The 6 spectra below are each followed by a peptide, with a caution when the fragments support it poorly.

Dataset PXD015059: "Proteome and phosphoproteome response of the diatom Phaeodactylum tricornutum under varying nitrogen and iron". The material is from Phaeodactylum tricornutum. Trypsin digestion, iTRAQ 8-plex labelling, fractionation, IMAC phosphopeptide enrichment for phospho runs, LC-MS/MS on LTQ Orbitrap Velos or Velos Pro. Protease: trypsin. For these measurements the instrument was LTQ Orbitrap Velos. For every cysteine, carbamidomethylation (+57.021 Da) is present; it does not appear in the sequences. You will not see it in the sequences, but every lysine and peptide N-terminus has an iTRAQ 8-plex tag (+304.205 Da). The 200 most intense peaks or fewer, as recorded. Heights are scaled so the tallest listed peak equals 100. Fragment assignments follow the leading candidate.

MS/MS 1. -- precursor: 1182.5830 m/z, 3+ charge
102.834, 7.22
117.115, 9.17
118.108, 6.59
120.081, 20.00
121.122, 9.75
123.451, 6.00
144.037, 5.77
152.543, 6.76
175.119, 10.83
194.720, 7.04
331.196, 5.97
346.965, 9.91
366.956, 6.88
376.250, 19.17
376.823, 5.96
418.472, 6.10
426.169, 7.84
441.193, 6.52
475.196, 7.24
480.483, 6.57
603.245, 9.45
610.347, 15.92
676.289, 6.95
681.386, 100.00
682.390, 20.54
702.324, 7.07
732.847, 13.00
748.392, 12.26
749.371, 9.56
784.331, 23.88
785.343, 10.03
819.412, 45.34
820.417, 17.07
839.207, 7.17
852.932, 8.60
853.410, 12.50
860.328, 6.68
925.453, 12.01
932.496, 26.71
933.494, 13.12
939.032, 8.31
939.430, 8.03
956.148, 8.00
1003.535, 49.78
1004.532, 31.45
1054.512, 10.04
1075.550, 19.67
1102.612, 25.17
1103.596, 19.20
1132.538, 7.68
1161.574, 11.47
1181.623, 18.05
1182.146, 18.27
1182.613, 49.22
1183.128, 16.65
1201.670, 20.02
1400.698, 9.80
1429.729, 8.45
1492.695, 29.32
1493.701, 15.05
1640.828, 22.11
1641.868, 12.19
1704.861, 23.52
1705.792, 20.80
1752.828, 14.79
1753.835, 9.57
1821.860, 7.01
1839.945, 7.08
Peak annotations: 681.386 = b4, 1003.535 = y9, 819.412 = y7, 1004.532 = y9 M+1, 1492.695 = b12-NH3, 932.496 = y8, 1102.612 = y10, 682.390 = b4 M+1, 1201.670 = y11, 376.250 = b1, 820.417 = y7 M+1, 610.347 = b3, 1493.701 = b12-NH3 M+1, 933.494 = y8 M+1, 175.119 = y1, 1054.512 = b7, 121.122 = tag reporter, 117.115 = tag reporter, 475.196 = SNCL internal, 118.108 = tag reporter
What it could be:
#1 ASFAPM(+15.99)EQGNGVFLSPDGSMVVAIASNCLVR isolated at M+1 [long shot]
#2 ASFAPMEQGN(+0.98)GVFLSPDGSM(+15.99)VVAIASNCLVR [long shot]
#3 ASFAPMEQGNGVFLSPDGSM(+15.99)VVAIASNCLVR isolated at M+1 [long shot]
Neutral mass: 3544.727 Da (M+1 peak)

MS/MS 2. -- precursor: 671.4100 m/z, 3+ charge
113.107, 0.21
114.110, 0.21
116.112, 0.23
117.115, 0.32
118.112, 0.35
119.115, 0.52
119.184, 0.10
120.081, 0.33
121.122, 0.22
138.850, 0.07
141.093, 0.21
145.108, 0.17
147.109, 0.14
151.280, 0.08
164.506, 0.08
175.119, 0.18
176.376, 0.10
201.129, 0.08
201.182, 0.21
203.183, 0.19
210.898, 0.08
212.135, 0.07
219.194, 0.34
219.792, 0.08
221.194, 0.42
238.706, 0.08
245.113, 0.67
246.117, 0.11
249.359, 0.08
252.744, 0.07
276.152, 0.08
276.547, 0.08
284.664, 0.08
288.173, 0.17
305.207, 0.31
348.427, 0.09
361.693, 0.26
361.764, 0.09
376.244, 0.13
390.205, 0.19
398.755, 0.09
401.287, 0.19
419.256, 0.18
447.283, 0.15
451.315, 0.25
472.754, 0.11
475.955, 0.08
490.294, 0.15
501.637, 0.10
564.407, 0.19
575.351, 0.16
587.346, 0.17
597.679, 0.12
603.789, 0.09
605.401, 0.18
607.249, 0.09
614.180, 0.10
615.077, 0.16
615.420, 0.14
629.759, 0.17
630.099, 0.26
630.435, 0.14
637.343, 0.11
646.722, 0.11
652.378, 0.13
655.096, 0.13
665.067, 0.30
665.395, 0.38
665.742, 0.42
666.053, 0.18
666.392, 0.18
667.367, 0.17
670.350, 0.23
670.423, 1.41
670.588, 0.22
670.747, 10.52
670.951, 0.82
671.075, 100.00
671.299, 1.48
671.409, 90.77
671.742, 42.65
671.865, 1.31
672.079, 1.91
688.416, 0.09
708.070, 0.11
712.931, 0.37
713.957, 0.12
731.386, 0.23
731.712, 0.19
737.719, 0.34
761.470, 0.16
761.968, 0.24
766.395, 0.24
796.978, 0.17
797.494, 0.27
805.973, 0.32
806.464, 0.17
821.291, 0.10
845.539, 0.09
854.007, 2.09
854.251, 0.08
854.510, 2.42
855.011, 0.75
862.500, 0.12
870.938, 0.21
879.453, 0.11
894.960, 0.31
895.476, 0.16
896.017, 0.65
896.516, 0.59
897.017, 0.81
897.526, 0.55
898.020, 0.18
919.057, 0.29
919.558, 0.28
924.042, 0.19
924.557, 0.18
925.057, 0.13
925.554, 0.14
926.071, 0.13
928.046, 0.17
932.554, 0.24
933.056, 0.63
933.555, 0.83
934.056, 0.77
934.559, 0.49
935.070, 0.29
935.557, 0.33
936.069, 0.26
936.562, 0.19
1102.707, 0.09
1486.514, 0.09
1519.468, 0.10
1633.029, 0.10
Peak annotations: 671.075 = p+++, 671.409 = p+++ M+1, 671.742 = p+++ M+2, 854.510 = b10-NH3++ M+1, 854.007 = b10-NH3++, 672.079 = p+++ M+3, 855.011 = b10-NH3++ M+2, 119.115 = tag reporter, 712.931 = b7++, 118.112 = tag reporter, 117.115 = tag reporter, 805.973 = b9++, 665.067 = p-H2O+++, 919.057 = b11++, 919.558 = b11++ M+1, 761.968 = y10++ M+1, 766.395 = b4, 116.112 = tag reporter, 121.122 = tag reporter, 114.110 = tag reporter, 113.107 = tag reporter, 390.205 = FEL internal, 401.287 = y3, 175.119 = y1, 419.256 = b1, 796.978 = y11++, 587.346 = y5, 761.470 = y10++, 490.294 = b2
What it could be:
#1 NAFELIKGELLR isolated at M+1 [near certain]
Neutral mass: 2011.208 Da (M+1 peak); Residues the ladder does not order: F3-E4, L5-K7, G8-E9

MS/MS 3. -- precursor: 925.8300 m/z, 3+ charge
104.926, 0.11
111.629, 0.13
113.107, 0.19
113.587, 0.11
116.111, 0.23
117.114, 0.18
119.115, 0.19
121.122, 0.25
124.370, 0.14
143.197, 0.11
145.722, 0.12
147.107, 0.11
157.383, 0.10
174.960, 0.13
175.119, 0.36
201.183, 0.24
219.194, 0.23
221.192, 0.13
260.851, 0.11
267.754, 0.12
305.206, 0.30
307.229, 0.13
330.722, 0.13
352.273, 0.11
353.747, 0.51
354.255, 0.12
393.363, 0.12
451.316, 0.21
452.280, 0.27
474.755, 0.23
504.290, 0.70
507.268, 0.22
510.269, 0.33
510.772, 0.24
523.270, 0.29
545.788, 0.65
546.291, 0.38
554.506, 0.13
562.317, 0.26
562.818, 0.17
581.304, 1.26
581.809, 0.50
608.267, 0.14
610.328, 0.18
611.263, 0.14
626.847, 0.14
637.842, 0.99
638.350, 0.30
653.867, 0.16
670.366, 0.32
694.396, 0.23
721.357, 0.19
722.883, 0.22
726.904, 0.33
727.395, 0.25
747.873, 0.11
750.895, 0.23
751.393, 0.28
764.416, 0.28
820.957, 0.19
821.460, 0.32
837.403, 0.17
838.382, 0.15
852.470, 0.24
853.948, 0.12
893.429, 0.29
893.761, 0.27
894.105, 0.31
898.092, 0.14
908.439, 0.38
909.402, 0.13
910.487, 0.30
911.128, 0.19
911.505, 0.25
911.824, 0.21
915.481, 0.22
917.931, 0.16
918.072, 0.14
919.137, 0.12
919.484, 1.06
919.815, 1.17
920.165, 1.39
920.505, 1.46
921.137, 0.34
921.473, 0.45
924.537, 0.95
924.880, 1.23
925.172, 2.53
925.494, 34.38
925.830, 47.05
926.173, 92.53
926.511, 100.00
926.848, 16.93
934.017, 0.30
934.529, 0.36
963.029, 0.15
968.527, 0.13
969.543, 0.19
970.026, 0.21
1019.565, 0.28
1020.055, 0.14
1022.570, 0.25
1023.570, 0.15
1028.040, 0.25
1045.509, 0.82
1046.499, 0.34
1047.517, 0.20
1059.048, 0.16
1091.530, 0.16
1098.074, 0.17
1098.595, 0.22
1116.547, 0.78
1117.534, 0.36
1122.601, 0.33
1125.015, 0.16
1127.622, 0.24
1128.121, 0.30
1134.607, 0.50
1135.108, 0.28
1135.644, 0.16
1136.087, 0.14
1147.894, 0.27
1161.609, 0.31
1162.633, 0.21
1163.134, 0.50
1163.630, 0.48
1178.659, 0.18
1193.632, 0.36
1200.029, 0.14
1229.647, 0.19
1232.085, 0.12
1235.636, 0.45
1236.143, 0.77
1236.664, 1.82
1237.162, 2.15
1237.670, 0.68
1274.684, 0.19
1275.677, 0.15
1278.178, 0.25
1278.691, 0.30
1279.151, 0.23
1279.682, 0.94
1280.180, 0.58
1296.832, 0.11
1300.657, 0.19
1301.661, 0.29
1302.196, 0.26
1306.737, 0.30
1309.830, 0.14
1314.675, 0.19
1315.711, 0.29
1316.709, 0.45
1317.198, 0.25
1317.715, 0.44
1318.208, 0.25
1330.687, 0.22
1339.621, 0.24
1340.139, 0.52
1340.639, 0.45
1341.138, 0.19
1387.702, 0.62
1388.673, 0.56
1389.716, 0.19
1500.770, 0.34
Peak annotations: 925.830 = p+++ M+1, 925.494 = p+++, 919.815 = p-H2O+++ M+1, 919.484 = p-H2O+++, 1045.509 = y8, 1116.547 = y9, 1236.143 = b22++, 1387.702 = y12, 1134.607 = y22++, 908.439 = y7, 175.119 = y1, 1500.770 = y13, 1161.609 = b10, 934.017 = b17++, 1135.108 = y22++ M+1, 751.393 = y13++ M+1, 121.122 = tag reporter, 750.895 = y13++, 116.111 = tag reporter, 1330.687 = y11, 507.268 = b2, 113.107 = tag reporter, 119.115 = tag reporter, 1229.647 = y10, 721.357 = b4, 1300.657 = b23++, 1274.684 = b11, 969.543 = b18++, 117.114 = tag reporter, 837.403 = y6, 1098.074 = b20++, 1275.677 = b11 M+1
What it could be:
#1 SDVDAGVAAALIGTLAHAQELYER isolated at M+1 [near certain]
Neutral mass: 2774.468 Da (M+1 peak); Residues the ladder does not order: S1-D2, V3-D4, A5-A10, Q19-E20, L21-Y22

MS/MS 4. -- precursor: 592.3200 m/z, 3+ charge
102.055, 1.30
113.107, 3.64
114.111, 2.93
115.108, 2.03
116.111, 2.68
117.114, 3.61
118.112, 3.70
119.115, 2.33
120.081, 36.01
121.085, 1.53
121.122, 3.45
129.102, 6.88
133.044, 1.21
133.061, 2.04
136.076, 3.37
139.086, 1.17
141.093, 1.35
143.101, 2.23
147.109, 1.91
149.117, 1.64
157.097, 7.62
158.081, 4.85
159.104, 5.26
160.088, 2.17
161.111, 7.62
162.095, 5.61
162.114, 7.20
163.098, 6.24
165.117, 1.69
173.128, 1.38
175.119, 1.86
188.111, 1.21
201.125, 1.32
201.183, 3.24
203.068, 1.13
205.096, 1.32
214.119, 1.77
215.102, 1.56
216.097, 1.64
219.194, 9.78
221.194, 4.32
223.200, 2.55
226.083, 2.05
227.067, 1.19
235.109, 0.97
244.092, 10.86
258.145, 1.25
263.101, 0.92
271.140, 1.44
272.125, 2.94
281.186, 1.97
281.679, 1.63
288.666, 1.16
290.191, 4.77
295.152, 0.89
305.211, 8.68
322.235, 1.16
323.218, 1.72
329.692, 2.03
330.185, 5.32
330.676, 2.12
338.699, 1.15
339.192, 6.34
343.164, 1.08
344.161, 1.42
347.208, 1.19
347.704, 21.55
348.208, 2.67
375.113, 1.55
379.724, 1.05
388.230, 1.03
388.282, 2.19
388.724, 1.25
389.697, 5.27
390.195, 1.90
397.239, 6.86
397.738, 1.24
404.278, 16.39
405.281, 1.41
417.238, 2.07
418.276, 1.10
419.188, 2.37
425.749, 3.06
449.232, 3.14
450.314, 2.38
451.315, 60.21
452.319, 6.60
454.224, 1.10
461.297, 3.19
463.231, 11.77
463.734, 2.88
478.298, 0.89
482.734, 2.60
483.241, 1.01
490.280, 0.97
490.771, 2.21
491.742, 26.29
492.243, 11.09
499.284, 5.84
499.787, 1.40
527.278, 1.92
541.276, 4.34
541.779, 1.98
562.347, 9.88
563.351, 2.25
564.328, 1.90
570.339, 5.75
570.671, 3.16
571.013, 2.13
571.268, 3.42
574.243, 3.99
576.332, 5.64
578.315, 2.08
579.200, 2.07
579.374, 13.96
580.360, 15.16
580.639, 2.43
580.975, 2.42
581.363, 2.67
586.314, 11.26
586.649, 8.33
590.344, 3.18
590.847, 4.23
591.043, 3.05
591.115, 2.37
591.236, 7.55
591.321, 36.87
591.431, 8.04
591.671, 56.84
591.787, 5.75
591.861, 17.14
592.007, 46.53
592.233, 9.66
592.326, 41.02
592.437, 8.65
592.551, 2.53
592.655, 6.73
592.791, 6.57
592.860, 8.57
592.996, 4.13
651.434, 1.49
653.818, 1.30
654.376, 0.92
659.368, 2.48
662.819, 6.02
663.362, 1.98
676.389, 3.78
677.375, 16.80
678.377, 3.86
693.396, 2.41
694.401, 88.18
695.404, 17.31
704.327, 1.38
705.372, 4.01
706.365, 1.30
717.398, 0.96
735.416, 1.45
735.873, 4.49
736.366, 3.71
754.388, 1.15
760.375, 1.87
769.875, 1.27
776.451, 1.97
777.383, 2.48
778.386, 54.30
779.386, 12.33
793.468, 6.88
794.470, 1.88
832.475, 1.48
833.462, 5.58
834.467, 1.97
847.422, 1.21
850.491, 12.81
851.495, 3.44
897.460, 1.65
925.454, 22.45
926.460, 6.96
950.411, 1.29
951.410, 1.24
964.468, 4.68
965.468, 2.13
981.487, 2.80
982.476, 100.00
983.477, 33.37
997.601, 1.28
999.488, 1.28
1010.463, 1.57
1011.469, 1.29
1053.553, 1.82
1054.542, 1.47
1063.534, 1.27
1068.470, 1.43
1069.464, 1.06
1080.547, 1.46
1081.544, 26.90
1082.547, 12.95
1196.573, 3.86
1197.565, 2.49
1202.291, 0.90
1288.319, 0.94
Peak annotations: 982.476 = b7, 694.401 = y3, 451.315 = y1, 778.386 = b5, 983.477 = b7 M+1, 1081.544 = b8, 925.454 = b6, 347.704 = y3++, 695.404 = y3 M+1, 677.375 = y3-NH3, 404.278 = b1, 580.360 = y2, 1082.547 = b8 M+1, 850.491 = y5, 779.386 = b5 M+1, 586.314 = p-H2O+++, 244.092 = NQ(+0.98) internal, 562.347 = y2-H2O, 305.211 = cleaved tag, 586.649 = p-H2O+++ M+1, 157.097 = GV internal, 926.460 = b6 M+1, 129.102 = GV-CO internal, 793.468 = y4, 397.239 = y4++, 452.319 = y1 M+1, 339.192 = y3-NH3++, 499.284 = y6++, 576.332 = b3, 833.462 = y5-NH3, 964.468 = b7-H2O, 678.377 = y3-NH3 M+1, 676.389 = y3-H2O, 118.112 = tag reporter, 113.107 = tag reporter, 117.114 = tag reporter, 121.122 = tag reporter, 851.495 = y5 M+1, 461.297 = b2, 425.749 = y5++, 114.111 = tag reporter, 116.111 = tag reporter, 348.208 = y3++ M+1, 581.363 = y2 M+1, 419.188 = DFGV internal, 119.115 = tag reporter, 563.351 = y2-H2O M+1, 490.771 = y6-NH3++, 965.468 = b7-H2O M+1, 417.238 = y5-NH3++, 115.108 = tag reporter, 663.362 = b4, 776.451 = y4-NH3, 834.467 = y5-NH3 M+1, 794.470 = y4 M+1, 760.375 = b5-H2O, 1053.553 = a8, 214.119 = VN internal, 897.460 = a6, 216.097 = NQ(+0.98)-CO internal, 375.113 = GDSD internal, 271.140 = GVN internal, 405.281 = b1 M+1, 499.787 = y6++ M+1, 205.096 = FG internal, 1063.534 = b8-H2O, 388.724 = y4-NH3++, 397.738 = y4++ M+1, 235.109 = DF-CO internal, 263.101 = DF internal
What it could be:
#1 VGDSDFGVNQ(+0.98)K [toss-up]
#2 VGDSDFGVN(+0.98)QK [toss-up]
Neutral mass: 1773.938 Da

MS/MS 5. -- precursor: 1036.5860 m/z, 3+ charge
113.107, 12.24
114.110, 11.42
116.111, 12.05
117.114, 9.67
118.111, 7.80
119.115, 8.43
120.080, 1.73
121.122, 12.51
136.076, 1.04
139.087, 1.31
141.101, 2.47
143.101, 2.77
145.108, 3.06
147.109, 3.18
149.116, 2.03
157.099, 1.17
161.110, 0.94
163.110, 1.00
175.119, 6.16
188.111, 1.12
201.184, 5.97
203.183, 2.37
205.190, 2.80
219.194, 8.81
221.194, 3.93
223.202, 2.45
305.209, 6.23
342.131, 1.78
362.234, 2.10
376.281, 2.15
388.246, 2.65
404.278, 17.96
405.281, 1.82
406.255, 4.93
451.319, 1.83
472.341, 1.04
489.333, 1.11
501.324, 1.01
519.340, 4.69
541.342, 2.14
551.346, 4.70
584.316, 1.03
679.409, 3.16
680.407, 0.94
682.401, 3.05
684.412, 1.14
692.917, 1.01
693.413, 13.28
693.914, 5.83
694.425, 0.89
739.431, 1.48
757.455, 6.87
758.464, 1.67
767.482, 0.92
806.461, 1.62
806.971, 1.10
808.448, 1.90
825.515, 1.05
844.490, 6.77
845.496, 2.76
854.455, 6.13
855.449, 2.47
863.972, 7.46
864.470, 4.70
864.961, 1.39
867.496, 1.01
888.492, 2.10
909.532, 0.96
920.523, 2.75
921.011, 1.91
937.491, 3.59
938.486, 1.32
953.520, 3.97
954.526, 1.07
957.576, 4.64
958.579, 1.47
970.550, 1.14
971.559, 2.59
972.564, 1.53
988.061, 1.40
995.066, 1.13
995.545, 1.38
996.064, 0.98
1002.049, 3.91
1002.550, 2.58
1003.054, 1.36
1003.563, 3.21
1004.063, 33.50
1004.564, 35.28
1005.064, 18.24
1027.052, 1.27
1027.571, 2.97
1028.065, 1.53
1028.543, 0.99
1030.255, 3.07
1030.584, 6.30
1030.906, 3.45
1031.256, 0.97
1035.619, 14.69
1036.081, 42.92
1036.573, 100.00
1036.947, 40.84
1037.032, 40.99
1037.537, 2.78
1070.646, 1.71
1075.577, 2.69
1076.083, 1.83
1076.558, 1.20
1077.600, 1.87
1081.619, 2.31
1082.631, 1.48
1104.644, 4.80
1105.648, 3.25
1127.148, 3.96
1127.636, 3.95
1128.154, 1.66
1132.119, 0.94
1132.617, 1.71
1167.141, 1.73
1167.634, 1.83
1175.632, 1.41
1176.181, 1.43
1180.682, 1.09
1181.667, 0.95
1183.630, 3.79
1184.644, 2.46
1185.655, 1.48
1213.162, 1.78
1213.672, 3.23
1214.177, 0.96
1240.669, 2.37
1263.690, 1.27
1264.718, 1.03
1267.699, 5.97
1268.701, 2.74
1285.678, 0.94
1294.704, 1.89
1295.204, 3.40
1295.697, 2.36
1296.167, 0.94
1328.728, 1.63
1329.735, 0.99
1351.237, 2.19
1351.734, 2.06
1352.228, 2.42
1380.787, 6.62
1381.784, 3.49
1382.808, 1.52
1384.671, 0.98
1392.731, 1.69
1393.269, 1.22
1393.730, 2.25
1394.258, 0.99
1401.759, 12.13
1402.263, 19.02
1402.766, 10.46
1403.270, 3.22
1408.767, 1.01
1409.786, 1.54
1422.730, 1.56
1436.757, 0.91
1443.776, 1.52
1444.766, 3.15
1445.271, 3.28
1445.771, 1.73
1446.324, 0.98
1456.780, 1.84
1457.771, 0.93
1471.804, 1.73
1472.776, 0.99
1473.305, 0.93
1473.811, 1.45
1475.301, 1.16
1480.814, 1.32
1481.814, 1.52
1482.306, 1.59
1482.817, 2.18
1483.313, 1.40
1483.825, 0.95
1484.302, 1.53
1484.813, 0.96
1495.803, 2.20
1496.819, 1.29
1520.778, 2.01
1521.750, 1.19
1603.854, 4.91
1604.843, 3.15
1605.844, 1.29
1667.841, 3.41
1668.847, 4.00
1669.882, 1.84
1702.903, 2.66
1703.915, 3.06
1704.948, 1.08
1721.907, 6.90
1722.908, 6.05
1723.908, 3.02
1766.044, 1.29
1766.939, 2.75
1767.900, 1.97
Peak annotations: 1402.263 = b20-NH3++ M+1, 693.413 = b7++, 121.122 = tag reporter, 113.107 = tag reporter, 1401.759 = b20-NH3++, 116.111 = tag reporter, 114.110 = tag reporter, 1402.766 = b20-NH3++ M+2, 117.114 = tag reporter, 119.115 = tag reporter, 118.111 = tag reporter, 863.972 = b10++, 1721.907 = y15, 757.455 = y7, 844.490 = y8, 1380.787 = y12, 1030.584 = p-H2O+++ M+1, 305.209 = cleaved tag, 175.119 = y1, 854.455 = b5, 1722.908 = y15 M+1, 1267.699 = y11, 693.914 = b7++ M+1, 406.255 = b1, 1104.644 = y10, 864.470 = b10++ M+1, 519.340 = b2, 957.576 = y9, 953.520 = b6, 1127.148 = y17++, 1002.049 = b12++, 1381.784 = y12 M+1, 1295.204 = y20++ M+1, 1105.648 = y10 M+1, 1213.672 = y19++ M+1, 1403.270 = b20-NH3++ M+3, 1003.563 = b12++ M+3, 1030.255 = p-H2O+++, 1703.915 = y15-H2O, 682.401 = b3, 1723.908 = y15 M+2, 845.496 = y8 M+1, 920.523 = b11++, 1268.701 = y11 M+1, 1075.577 = b13++, 1002.550 = b12++ M+1, 1352.228 = y21++ M+2, 1295.697 = y20++ M+2, 1495.803 = y13, 1351.237 = y21++, 1351.734 = y21++ M+1, 1294.704 = y20++, 1077.600 = y16++, 1076.083 = b13++ M+1, 1167.634 = b15-NH3++ M+1, 1213.162 = y19++, 342.131 = PED internal, 1167.141 = b15-NH3++, 1132.617 = b14++ M+1, 758.464 = VKPE internal, 806.461 = b9++, 739.431 = b4, 958.579 = y9 M+1, 1175.632 = b15++, 1003.054 = b12++ M+2, 1496.819 = y13 M+1, 684.412 = b7-H2O++, 954.526 = b6 M+1, 136.076 = imm(Y), 501.324 = b2-H2O, 1214.177 = y19++ M+2, 1132.119 = b14++, 1285.678 = y20-H2O++
What it could be:
#1 TIYGDVKPEDIYFLSPSTALIR isolated at M+1 [near certain]
Neutral mass: 3106.736 Da (M+1 peak); Residues the ladder does not order: P8-E9, P16-I21

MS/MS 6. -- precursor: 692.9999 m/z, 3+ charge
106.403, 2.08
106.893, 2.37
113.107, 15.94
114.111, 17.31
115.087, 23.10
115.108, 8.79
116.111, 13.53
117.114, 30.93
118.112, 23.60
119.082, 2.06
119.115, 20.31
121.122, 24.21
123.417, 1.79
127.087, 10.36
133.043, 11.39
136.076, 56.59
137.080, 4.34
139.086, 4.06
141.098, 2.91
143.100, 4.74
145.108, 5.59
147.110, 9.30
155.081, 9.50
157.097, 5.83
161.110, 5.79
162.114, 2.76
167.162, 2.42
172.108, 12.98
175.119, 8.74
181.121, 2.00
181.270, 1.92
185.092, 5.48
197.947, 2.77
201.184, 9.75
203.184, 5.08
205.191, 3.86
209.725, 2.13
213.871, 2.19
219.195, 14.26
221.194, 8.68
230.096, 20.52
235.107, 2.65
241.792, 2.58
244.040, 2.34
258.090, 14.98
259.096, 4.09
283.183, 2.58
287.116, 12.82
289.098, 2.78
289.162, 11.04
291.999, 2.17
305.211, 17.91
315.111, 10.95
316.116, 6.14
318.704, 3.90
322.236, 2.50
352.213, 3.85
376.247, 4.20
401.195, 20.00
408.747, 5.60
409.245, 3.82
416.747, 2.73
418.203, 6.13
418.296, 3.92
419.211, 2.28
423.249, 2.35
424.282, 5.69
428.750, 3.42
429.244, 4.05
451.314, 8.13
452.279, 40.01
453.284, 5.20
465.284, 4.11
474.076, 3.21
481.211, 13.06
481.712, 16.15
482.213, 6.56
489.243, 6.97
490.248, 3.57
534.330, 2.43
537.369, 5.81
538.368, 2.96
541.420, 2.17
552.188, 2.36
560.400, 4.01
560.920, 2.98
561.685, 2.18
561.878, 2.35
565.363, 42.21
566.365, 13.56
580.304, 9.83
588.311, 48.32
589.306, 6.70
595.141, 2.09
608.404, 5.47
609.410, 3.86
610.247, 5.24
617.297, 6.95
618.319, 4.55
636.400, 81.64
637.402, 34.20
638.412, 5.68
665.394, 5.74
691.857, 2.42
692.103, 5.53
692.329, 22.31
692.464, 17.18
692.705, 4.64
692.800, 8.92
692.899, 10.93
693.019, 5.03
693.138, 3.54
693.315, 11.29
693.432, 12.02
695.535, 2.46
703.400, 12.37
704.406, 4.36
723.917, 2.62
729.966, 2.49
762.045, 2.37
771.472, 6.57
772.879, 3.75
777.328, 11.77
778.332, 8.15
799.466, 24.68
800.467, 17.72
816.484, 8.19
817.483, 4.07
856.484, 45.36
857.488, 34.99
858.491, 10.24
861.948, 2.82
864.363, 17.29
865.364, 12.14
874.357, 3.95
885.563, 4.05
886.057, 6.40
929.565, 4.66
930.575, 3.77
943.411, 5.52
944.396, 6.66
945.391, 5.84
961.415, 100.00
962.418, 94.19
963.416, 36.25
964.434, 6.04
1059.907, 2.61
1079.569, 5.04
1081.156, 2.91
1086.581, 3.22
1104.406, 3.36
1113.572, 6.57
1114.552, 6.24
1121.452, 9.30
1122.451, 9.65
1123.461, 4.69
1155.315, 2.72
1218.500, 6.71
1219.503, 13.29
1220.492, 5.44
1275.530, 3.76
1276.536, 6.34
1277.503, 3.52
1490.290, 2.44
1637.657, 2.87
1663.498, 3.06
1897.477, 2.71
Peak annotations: 961.415 = y8, 962.418 = y8 M+1, 636.400 = b3, 136.076 = imm(Y), 856.484 = b5, 565.363 = b2, 452.279 = b1, 963.416 = y8 M+2, 857.488 = b5 M+1, 637.402 = b3 M+1, 117.114 = tag reporter, 799.466 = b4, 121.122 = tag reporter, 118.112 = tag reporter, 230.096 = PC-CO internal, 119.115 = tag reporter, 305.211 = cleaved tag, 800.467 = b4 M+1, 114.111 = tag reporter, 864.363 = y7, 481.712 = y8++ M+1, 113.107 = tag reporter, 258.090 = PC internal, 566.365 = b2 M+1, 116.111 = tag reporter, 1219.503 = y10 M+1, 481.211 = y8++, 865.364 = y7 M+1, 777.328 = y6, 133.043 = imm(C(cam)), 289.162 = y2, 315.111 = GPC internal, 127.087 = GP-CO internal, 858.491 = b5 M+2, 1122.451 = y9 M+1, 155.081 = GP internal, 1121.452 = y9, 115.108 = tag reporter, 175.119 = y1, 778.332 = y6 M+1, 489.243 = y4, 617.297 = y5, 1218.500 = y10, 944.396 = y8-NH3, 1113.572 = b7, 771.472 = a4, 482.213 = y8++ M+2, 1276.536 = y11 M+1, 418.203 = y3, 945.391 = y8-NH3 M+1, 157.097 = PS-CO internal, 537.369 = a2, 424.282 = a1, 943.411 = y8-H2O, 185.092 = PS internal, 608.404 = a3, 453.284 = b1 M+1, 1123.461 = y9 M+2, 137.080 = imm(Y) M+1, 259.096 = PC internal M+1, 609.410 = a3 M+1, 1275.530 = y11, 490.248 = y4 M+1, 1104.406 = y9-NH3, 538.368 = a2 M+1, 289.098 = CQ internal, 235.107 = AY internal
What it could be:
#1 FLAYGPCPSCQAENR isolated at M+3 [near certain]
Neutral mass: 2075.978 Da (M+3 peak); Residues the ladder does not order: none